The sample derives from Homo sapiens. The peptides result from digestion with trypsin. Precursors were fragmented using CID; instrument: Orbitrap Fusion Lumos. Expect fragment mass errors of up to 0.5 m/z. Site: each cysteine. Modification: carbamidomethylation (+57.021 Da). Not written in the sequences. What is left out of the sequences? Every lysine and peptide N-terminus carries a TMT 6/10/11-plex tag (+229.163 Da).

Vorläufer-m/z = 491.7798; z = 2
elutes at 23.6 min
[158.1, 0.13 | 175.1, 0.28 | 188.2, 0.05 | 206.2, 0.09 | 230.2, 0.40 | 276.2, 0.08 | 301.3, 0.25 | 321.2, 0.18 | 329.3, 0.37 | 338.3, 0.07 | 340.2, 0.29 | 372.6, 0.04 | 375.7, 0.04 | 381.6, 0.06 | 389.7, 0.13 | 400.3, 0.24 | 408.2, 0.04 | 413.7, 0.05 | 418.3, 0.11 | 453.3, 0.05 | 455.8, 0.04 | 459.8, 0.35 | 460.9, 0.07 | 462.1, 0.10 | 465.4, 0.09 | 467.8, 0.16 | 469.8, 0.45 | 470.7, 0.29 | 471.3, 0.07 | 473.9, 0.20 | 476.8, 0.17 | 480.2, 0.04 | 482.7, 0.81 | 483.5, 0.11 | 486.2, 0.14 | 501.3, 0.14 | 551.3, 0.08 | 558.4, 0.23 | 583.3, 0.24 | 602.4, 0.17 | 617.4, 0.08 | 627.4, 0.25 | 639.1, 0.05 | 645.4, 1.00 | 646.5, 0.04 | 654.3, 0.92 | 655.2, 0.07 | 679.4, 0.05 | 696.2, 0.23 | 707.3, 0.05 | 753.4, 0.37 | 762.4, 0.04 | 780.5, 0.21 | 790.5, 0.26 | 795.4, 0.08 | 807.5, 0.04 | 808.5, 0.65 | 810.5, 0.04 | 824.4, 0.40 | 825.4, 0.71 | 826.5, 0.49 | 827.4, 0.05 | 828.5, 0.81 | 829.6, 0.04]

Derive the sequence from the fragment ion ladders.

The precursor at m/z 491.7798 with charge 2+ has a neutral mass of 981.545 Da.

y ladder, starting at 19.018 for water plus a proton, read from the C-terminus:
y1 175.1: +156.1 = R
y2 338.3: +163.2 = Y
y ion 583.3: +245.0 = maybe M + N; order not shown
y ion 654.3: +71.0 = A
Taking the last y ion from MH+ leaves 328.3 = V with the terminal +229.16

b series | from N-terminus | start H+ (1.007):
b1 329.3: +328.3 = V with the terminal +229.16
b2 400.3: +71.0 = A
b3 501.3: +101.0 = T
b4 558.4: +57.1 = G
b5 645.4: +87.0 = S
b6 808.5: +163.1 = Y
From the final b ion to the whole peptide (MH+ minus water): 156.0 = R

The peptide assignment is VATGSYR, for which the calculated mass is 981.545 Da.

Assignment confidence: very high, 99%
Peak annotations:
158.1: y1-NH3
175.1: y1
301.3: a1
321.2: y2-NH3
329.3: b1
338.3: y2
400.3: b2
408.2: y3-NH3
482.7: p-H2O 2+
501.3: b3
558.4: b4
583.3: y5
617.4: a5
627.4: b5-H2O
645.4: b5
646.5: b5 13C
654.3: y6
655.2: y6 13C
780.5: a6
790.5: b6-H2O
808.5: b6